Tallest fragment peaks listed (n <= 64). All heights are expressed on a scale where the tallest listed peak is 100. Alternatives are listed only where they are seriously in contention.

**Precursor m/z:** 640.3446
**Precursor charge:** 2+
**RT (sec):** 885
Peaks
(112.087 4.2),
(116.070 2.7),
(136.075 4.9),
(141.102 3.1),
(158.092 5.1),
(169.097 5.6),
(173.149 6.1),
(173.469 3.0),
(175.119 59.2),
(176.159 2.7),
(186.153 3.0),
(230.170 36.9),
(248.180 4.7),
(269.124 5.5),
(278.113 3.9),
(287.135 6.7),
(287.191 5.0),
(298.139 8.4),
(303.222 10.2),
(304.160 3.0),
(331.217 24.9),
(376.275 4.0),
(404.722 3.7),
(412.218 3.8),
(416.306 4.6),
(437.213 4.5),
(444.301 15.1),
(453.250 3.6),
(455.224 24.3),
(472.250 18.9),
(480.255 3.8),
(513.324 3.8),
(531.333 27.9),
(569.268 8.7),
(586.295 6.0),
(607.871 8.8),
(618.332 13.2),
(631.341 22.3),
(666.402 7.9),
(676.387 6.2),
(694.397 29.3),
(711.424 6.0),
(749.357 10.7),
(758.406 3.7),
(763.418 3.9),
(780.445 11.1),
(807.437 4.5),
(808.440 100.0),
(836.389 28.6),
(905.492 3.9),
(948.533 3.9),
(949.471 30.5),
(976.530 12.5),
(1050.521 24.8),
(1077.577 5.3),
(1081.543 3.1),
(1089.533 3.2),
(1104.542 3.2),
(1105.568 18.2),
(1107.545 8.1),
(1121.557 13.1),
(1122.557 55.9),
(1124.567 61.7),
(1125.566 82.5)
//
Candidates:
1. [+229.1629]-TLSYNPAER: 0.99
Formula: C53[13C]4H91N14[15N]O18; Intensity explained: 62%; Backbone bonds with an ion: 8 of 8; Protein match: Coatomer subunit alpha (CTHT_0049000, G0SB59); Protein positions: 376-384; Protein's organism: Chaetomium thermophilum
Fragment annotation: y1 = 175.119; y2 = 304.160; y4 = 472.250; y5 = 586.295; y6 = 749.357; y7 = 836.389; y8 = 949.471; b1 = 331.217; b2 = 444.301; b3 = 531.333; b4 = 694.397; b5 = 808.440; b6 = 905.492; b7 = 976.530; b8 = 1105.568; y1-NH3 = 158.092; y2-NH3 = 287.135; y4-NH3 = 455.224; y5-NH3 = 569.268; b3-H2O = 513.324; b4-H2O = 676.387; a1 = 303.222; a2 = 416.306; a4 = 666.402; a5 = 780.445; a7 = 948.533; a8 = 1077.577; prec-H2O²⁺ = 631.341; internal PA-CO = 141.102; internal PA = 169.097; internal YN = 278.113; internal PAE = 298.139; imm R-NH3 = 112.087; imm Y = 136.075; cleaved tag = 230.170

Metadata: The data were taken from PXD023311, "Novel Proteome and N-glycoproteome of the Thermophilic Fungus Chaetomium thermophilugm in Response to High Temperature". Sample from Thermochaetoides thermophila. The sample: strain: CGMCC 3.17990; material: mycelium; medium: CCM medium; time: 3 days growth; temperature: 30, 50 and 55 °C mixed in one TMT set; fraction: 4. Proteins were cut into peptides with trypsin. Mass spectrometer Q Exactive Plus, fragmentation HCD.